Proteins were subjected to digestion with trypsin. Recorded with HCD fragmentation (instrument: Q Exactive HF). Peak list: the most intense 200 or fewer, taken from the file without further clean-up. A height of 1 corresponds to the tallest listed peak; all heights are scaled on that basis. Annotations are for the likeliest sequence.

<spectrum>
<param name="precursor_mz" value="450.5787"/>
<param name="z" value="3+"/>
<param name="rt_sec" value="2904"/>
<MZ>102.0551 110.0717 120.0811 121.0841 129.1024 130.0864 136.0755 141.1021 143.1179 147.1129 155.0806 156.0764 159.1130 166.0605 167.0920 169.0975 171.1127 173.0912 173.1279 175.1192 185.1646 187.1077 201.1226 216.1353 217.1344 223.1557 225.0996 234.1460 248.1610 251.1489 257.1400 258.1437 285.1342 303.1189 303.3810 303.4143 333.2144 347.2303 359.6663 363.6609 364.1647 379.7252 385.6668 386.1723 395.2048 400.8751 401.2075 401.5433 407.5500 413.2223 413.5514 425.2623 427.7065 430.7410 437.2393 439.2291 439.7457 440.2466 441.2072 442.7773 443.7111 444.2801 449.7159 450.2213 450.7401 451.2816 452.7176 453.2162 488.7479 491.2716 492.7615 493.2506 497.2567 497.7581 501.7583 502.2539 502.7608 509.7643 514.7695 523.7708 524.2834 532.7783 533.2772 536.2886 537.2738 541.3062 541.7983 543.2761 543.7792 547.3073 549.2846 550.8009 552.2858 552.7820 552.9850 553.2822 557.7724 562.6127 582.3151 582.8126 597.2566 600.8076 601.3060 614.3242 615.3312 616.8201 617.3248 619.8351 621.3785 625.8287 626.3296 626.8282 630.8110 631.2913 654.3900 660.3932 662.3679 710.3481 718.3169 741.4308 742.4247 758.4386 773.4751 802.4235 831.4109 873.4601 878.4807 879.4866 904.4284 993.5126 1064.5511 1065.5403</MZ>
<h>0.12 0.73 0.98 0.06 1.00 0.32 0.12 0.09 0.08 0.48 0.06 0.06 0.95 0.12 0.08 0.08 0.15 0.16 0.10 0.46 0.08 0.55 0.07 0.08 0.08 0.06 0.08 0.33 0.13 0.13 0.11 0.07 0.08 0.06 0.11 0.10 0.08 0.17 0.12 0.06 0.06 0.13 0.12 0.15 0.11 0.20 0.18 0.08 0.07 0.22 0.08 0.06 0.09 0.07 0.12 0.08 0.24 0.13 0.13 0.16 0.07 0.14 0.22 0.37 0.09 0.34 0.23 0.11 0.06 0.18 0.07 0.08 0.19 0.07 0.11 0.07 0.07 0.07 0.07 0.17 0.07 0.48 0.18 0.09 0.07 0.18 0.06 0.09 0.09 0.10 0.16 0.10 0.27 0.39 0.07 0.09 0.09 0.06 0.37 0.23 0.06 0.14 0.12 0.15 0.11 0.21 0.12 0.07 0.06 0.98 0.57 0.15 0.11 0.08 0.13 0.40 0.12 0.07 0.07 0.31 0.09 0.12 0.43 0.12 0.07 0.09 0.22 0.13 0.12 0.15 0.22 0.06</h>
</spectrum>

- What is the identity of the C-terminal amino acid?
  Lysine, symbol K.

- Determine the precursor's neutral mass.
  Result 1348.714 Da; calc: (m/z − 1.00728) × 3.

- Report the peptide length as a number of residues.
  Its length is 12 residues.

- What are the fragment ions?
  {"110.0717": "H immonium", "129.1024": "y1-H2O", "130.0864": "y1-NH3", "143.1179": "int. VA-CO", "147.1129": "y1", "159.1130": "a2", "169.0975": "b2-H2O", "171.1127": "int. VA", "173.1279": "int. SL-CO", "187.1077": "b2", "201.1226": "int. SL", "216.1353": "y2-H2O", "225.0996": "int. HS", "234.1460": "y2", "258.1437": "int. SVA", "347.2303": "y3", "395.2048": "int. SLH[+57.0215]", "430.7410": "y7-H2O²⁺", "439.7457": "y7²⁺", "440.2466": "y7²⁺ isotope", "488.7479": "y8-NH3²⁺", "493.2506": "b9-H2O²⁺", "497.2567": "y8²⁺", "497.7581": "y8²⁺ isotope", "502.2539": "b9²⁺", "523.7708": "y9-H2O²⁺", "524.2834": "y4-NH3", "532.7783": "y9²⁺", "533.2772": "y9²⁺ isotope", "541.3062": "y4", "582.3151": "y10²⁺", "582.8126": "y10²⁺ isotope", "616.8201": "y11-H2O²⁺", "617.3248": "y11-H2O²⁺ isotope", "625.8287": "y11²⁺", "626.3296": "y11²⁺ isotope", "626.8282": "y11²⁺ 2nd isotope", "654.3900": "y5", "741.4308": "y6", "878.4807": "y7", "879.4866": "y7 isotope", "993.5126": "y8", "1064.5511": "y9"}

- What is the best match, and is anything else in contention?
    VSVADHSLH[+57.0215]LSK [0.90]

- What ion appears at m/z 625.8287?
  The peak at m/z 625.8287 is assigned to y11²⁺, which represents the last 11 residues (SVADHSLHLSK), charge 2+.

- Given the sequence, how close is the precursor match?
  Taking 450.5772 as the calculated m/z, the error equals +3.2 ppm.

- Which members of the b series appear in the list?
  b2 and b9.

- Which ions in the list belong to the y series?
  y1, y2, y3, y4, y5, y6, y7, y8, y9, y10 and y11.